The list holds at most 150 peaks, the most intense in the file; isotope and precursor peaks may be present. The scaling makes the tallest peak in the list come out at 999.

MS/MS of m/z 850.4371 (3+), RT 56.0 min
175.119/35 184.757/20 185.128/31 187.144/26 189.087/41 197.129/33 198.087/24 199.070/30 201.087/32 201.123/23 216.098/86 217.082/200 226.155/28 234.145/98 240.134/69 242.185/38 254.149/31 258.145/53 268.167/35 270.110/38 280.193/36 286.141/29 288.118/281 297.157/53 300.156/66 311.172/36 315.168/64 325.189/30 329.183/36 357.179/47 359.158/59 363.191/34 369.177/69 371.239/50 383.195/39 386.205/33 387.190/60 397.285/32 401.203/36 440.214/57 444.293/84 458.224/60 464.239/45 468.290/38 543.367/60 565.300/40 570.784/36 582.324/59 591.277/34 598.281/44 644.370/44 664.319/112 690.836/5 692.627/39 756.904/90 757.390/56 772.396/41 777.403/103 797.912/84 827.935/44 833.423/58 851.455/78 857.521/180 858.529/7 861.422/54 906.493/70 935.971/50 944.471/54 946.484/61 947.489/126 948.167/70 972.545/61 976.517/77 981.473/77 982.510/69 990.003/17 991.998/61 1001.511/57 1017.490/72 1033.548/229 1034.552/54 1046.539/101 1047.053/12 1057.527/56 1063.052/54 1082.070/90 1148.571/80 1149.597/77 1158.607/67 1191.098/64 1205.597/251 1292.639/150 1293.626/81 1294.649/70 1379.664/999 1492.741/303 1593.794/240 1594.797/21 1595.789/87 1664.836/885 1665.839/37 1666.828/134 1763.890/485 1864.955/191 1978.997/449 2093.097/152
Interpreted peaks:
ion	m/z
y2	234.145
y3	363.191
y4	464.239
y6	664.319
y7	777.403
y9	976.517
y10	1033.548
y11	1148.571
y12	1205.597
y13	1292.639
y14	1379.664
y15	1492.741
y16	1593.794
y17	1664.836
y18	1763.890
y19	1864.955
y20	1978.997
y20²⁺	990.003
y21²⁺	1046.539
y22²⁺	1082.070
b3	258.145
b4	387.190
b5	458.224
y20-NH3²⁺	981.473
b3-H2O	240.134
b4-H2O	369.177
b5-H2O	440.214
b24-H2O²⁺	1149.597
int(AL)	185.128
int(SE-CO)	189.087
int(NT-H2O)	198.087
int(SE-H2O)	199.070
int(EA)	201.087
int(TV)	201.123
int(NT)	216.098
int(SE)	217.082
int(KI)	242.185
int(SEA-H2O)	270.110
int(SEA)	288.118
int(NTV-H2O)	297.157
int(LNT-H2O)	311.172
int(NTV)	315.168
int(LNT)	329.183
int(NTVA)	386.205
int(SEAL)	401.203
y10 isotope	1034.552
y16 isotope	1594.797
y17 isotope	1665.839
First choice: AVSEALNTVATLSSGN(deam)GAKIEATESK (99%)
Calculated mass: 2548.2868 Da
Precursor error: +1.0 ppm
Explained intensity: 67%
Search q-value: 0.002
Species: Candida albicans
Precursor neutral mass: 2548.289 Da

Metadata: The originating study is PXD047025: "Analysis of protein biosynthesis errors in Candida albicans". Source species: Candida albicans. Recorded for this sample: strain: T0; genotype: wild type; material: cells; medium: YPD; time: exponential phase (OD 1.0-1.5). Digestion enzyme: trypsin. Source instrument: Q Exactive.